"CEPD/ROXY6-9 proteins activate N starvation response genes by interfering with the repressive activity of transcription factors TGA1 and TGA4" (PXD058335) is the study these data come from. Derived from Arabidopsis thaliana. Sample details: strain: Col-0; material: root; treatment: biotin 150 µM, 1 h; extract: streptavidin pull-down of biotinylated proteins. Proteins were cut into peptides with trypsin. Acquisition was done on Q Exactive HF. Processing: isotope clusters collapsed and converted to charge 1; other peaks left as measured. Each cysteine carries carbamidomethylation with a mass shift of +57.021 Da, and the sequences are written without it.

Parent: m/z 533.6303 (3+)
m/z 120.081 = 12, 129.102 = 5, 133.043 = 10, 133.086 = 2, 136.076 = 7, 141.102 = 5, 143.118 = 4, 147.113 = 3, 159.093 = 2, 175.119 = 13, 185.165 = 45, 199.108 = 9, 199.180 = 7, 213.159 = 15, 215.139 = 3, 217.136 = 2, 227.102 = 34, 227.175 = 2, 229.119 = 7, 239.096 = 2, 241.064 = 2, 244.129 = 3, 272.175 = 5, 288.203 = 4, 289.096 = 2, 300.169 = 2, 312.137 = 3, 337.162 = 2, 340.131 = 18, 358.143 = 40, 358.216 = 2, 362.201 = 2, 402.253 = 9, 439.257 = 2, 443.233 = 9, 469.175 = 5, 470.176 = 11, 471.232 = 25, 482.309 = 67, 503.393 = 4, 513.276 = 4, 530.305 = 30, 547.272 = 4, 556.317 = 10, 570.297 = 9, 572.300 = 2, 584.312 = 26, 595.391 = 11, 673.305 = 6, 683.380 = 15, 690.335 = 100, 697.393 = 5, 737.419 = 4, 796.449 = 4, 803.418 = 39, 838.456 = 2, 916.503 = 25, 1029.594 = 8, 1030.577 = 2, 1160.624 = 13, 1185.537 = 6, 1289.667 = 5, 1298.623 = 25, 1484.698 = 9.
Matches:
- VLPEMILICQNLR, high, 99%
Modifications: only the fixed ones | Elemental formula: C70H123N19O19S2 | Monoisotopic mass: 1597.8684 Da | Precursor error: +0.4 ppm | Share of listed intensity explained: 64% | Backbone bonds with an ion: 10 of 12
Assignments: 133.043 -> Imm-C(cam); 175.119 -> y1; 185.165 -> a2; 199.108 -> internal-PE-CO; 199.180 -> internal-IL-CO; 213.159 -> b2; 227.102 -> internal-PE; 227.175 -> internal-IL; 288.203 -> y2; 289.096 -> internal-CQ; 340.131 -> internal-PEM-H2O; 358.143 -> internal-PEM; 358.216 -> internal-MIL; 439.257 -> b4; 513.276 -> y4-NH3; 530.305 -> y4; 570.297 -> b5; 572.300 -> y9-NH3^2; 584.312 -> internal-PEMIL; 673.305 -> y5-NH3; 683.380 -> b6; 690.335 -> y5; 697.393 -> internal-PEMILI; 803.418 -> y6; 916.503 -> y7; 1029.594 -> y8; 1160.624 -> y9; 1289.667 -> y10